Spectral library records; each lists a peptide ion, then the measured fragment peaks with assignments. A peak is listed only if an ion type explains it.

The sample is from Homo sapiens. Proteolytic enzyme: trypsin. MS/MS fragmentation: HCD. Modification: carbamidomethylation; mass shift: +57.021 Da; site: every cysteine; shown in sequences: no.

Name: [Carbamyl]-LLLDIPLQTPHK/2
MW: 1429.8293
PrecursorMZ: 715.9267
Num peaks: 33
129.102 36 a1
147.113 6 y1
157.097 58 b1
183.149 6 internal-IP-CO
199.181 16 internal-LL-CO
201.123 8 internal-LD-CO
211.144 6 internal-IP
227.176 20 internal-LL
229.118 10 internal-LD
235.119 22 internal-PH
242.186 8 a2
266.161 6 y2-H2O
270.181 90 b2
284.172 14 y2
339.203 10 internal-PLQ
342.203 58 internal-LLD
363.214 9 y3-H2O
381.225 64 y3
383.266 14 b3
410.738 6 y7²⁺
440.250 11 internal-PLQT
455.287 17 internal-LLDI
482.273 14 y4
498.293 10 b4
592.322 4 y5-H2O
593.306 4 y5-NH3
610.332 8 y5
674.362 4 internal-PLQTPH
723.414 5 y6
820.469 100 y7
933.553 16 y8
1048.581 20 y9
1161.664 11 y10
Match confidence: 90%